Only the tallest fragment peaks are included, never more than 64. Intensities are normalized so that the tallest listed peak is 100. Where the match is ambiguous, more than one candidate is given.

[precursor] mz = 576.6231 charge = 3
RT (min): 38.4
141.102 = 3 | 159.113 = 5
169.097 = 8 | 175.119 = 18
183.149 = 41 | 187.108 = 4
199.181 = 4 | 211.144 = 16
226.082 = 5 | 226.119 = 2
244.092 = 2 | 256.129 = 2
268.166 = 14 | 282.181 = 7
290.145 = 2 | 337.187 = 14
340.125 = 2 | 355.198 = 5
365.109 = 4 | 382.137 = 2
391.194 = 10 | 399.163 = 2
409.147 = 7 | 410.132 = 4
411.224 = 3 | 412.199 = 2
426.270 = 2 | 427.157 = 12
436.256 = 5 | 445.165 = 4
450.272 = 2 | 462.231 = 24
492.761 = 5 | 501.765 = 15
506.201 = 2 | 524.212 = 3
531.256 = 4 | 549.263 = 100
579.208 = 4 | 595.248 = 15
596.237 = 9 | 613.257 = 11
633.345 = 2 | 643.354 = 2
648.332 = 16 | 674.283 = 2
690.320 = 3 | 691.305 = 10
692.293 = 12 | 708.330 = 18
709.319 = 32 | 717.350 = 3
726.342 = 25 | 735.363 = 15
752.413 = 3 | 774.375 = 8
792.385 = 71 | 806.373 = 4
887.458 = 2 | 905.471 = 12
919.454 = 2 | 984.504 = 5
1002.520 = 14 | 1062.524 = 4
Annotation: 175.119 y1 +R; 290.145 y2 +D; 391.194 y3 +T; 462.231 y4 +A; 549.263 y5 +S; 648.332 y6 +V; 735.363 y7 +S; 792.385 y8 +G; 905.471 y9 +I; 1002.520 y10 +P; 501.765 y10^2; 244.092 b2 +EN; 445.165 b4 +NS; 613.257 b6 +PA; 726.342 b7 +L; 531.256 y5-18; 717.350 y7-18; 774.375 y8-18; 887.458 y9-18; 984.504 y10-18; 492.761 y10-18^2; 633.345 y13-18^2; 226.082 b2-18; 340.125 b3-18; 427.157 b4-18; 524.212 b5-18; 595.248 b6-18; 596.237 b6-17; 708.330 b7-18; 709.319 b7-17; 806.373 b8-17; 919.454 b9-17; 1062.524 b11-18; 141.102 internal PA-28; 159.113 internal SV-28; 169.097 internal PA; 183.149 internal LP-28; 187.108 internal SV; 211.144 internal LP; 256.129 internal SPA; 268.166 internal PIG; 282.181 internal PAL; 355.198 internal PIGS
Proposed sequence: ENNSPALPIGSVSATDR (99%)
Modified residues: none | Molecular formula: C71H118N22O28 | Theoretical neutral mass: 1726.8486 Da | Precursor mass error: -0.6 ppm | Matched intensity: 86% | Source protein: Protocadherin beta-7 (PCDHB7, Q9Y5E2) | Protein's organism: Homo sapiens | Measured neutral mass: 1726.847 Da | Residues the ladder does not order: E1-N2, N3-S4, P5-A6

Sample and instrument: Source organism: Homo sapiens. Proteins were proteolysed with trypsin. The method of fragmentation was HCD.